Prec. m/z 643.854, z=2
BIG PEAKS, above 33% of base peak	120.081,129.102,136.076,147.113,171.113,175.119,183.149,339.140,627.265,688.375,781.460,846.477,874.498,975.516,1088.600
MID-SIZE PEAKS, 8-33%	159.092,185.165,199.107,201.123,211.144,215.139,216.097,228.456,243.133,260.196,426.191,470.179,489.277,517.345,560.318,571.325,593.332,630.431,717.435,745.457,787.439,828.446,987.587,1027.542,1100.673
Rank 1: TPLEELCLQIK
How sure: near certain
Taxon: Homo sapiens
Order taken from the database: L6-Q9
Fragment ions:
147.113 y1
260.196 y2
717.435 y6
846.477 y7
975.516 y8
1088.600 y9
593.332 y10++
199.107 b2
129.102 y1-H2O
171.113 a2

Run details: Species of origin: Homo sapiens. Enzyme used for proteolysis: trypsin. Precursors were fragmented using HCD; instrument: Orbitrap Exploris 480.